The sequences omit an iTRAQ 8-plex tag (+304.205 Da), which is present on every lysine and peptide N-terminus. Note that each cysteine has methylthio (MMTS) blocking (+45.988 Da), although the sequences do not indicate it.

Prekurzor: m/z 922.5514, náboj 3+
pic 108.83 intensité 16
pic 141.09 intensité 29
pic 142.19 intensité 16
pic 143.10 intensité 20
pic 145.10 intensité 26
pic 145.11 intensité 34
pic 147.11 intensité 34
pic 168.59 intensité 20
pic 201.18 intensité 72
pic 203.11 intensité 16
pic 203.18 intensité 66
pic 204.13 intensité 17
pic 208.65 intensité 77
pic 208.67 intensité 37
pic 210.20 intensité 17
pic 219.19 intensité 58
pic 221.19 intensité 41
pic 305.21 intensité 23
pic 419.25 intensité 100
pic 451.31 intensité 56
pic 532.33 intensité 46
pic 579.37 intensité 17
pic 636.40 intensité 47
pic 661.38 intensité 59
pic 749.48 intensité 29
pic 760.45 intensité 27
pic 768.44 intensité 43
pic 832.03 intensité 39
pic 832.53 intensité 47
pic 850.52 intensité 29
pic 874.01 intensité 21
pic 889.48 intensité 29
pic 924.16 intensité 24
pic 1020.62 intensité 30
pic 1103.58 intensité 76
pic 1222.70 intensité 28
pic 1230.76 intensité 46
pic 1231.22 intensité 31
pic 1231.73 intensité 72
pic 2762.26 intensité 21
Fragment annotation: y1 at 451.31; y2 at 579.37; y3 at 636.40; y4 at 749.48; y5 at 850.52; y7 at 1020.62; y9 at 1230.76; y10^2 at 832.03; b1 at 419.25; b2 at 532.33; b3 at 661.38; b4 at 760.45; b5 at 889.48; b7 at 1103.58; b8^2 at 768.44; tag ion at 305.21; y10^2+i at 832.53
Shortlist:
1. NIEVEVDKPLGLTLGQK [99%]
Mods: only the fixed ones; Formula: C103[13C]21H213N30[15N]3O36; Monoisotopic mass: 2764.6467 Da; Precursor error: -5.2 ppm; Share of listed intensity explained: 48%; Bonds covered: 13 of 16

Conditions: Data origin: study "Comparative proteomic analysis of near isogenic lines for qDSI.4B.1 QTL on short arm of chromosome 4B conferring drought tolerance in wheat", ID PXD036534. Species: Triticum aestivum. Near-isogenic wheat lines differing at the drought tolerance QTL qDSI.4B.1 on chromosome 4BS (tolerant versus susceptible isolines) were grown under well-watered or drought stress conditions, and flag leaves were sampled 7 days after anthesis. Leaf proteomes were compared by iTRAQ 8-plex labelling to find proteins behind the tolerance, with three biological replicates. Recorded for this sample: strain: near-isogenic line pair qDSI.4B.1-8; material: flag leaf; time: 7 days after anthesis; fraction: 8. Proteins were digested with trypsin. Acquisition instrument: Q Exactive HF.